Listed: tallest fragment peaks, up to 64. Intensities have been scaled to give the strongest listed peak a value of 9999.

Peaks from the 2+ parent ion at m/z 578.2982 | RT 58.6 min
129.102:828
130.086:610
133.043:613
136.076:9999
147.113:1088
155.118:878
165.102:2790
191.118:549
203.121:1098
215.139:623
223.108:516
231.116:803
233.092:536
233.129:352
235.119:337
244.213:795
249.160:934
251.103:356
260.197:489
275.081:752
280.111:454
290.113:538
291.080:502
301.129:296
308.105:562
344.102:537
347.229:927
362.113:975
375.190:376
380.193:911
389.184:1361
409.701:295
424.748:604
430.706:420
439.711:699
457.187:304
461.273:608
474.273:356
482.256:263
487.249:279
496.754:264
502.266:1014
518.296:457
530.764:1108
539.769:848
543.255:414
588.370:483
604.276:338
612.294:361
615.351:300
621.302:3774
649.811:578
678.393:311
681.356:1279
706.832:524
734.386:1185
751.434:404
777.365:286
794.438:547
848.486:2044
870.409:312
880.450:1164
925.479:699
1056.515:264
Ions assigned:
129.102	y_1-H2O
130.086	y_1-NH3
136.076	immonium Y
147.113	y_1
203.121	a_2
231.116	b_2
260.197	y_2
347.229	y_3
461.273	y_5
518.296	y_6
681.356	y_7
794.438	y_8
925.479	y_9
1056.515	y_10
Peptide call: VMMLYGGGSIK (prob. 50%); else VMMIYGGGSIK (prob. 50%)
Observed mass: 1154.582 Da
Probably mixed in: LEHYPHTISYGNYLC(+57.02)NSLK (4+, m/z 578.03): b_3 380.193, b_4 543.255, y_5 621.302, y_6 734.386, b_6 777.365

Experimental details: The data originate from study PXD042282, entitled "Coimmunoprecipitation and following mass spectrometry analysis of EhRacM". Sample origin: Entamoeba histolytica HM-1:IMSS. Recorded for this sample: strain: HM-1:IMSS; material: trophozoites; genotype: empty vector (pEhEx-HA mock); treatment: DSP crosslinking; medium: BIS medium; extract: anti-HA co-immunoprecipitation eluate. Cleaved with trypsin. Recorded on Orbitrap Fusion Lumos.